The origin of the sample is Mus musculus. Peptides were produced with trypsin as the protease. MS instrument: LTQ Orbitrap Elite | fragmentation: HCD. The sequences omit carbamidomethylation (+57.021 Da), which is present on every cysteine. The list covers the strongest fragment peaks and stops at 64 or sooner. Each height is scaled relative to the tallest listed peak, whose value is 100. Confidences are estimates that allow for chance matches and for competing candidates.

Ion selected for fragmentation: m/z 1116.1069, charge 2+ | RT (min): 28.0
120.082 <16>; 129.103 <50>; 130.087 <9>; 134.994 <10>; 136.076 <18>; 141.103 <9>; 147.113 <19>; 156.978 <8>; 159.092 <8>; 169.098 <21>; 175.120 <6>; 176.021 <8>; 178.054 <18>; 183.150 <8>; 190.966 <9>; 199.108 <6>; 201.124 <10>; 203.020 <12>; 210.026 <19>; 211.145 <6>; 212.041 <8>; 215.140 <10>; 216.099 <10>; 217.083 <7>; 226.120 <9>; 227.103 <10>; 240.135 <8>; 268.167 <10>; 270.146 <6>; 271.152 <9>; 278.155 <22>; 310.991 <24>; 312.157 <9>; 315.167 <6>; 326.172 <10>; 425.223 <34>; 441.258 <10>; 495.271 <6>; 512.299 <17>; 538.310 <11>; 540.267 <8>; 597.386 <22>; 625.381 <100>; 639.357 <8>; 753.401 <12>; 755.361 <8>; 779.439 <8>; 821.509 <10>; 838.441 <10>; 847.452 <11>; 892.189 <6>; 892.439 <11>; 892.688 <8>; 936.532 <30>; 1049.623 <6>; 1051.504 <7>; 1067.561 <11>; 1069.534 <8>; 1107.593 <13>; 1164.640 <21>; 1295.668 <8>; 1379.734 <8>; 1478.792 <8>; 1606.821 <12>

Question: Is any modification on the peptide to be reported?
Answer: No.

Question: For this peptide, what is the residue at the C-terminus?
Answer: The residue is lysine (K).

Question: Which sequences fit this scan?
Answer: NRGIAIPVDLDSQVNTLFMK
Assignment confidence: secure, 99%

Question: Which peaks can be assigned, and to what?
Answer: 625.381 [b_6] | 129.103 [y_1-18] | 425.223 [y_3] | 936.532 [b_9] | 278.155 [y_2] | 597.386 [a_6] | 1164.640 [b_11] | 147.113 [y_1] | 512.299 [b_5] | 120.082 [imm(F)] | 1107.593 [p-17^2] | 753.401 [y_6] | 1606.821 [y_14] | 847.452 [b_16^2] | 1067.561 [y_9] | 538.310 [y_4] | 215.140 [internal-TL] | 216.099 [internal-SQ] | 441.258 [b_4] | 821.509 [b_8] | 838.441 [b_16-18^2] | 312.157 [internal-PVD] | 130.087 [y_1-17] | 271.152 [b_2] | 1379.734 [b_13] | 1478.792 [b_14] | 540.267 [internal-PVDLD] | 183.150 [internal-IP-28] | 1295.668 [y_11] | 639.357 [y_5] | 211.145 [internal-IP] | 1049.623 [b_10] | 495.271 [b_5-17] | 315.167 [internal-SQV]

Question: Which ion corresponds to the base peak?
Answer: The ion b_6 accounts for m/z 625.381: the first 6 residues (NRGIAI), charge 1+.

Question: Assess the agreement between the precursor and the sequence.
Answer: The calculated m/z equals 1116.0963; accordingly, the error equals +9.5 ppm.

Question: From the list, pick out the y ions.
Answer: y1, y2, y3, y4, y5, y6, y9, y11 and y14.

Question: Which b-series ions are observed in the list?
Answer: b2, b4, b5, b6, b8, b9, b10, b11, b13, b14 and b16.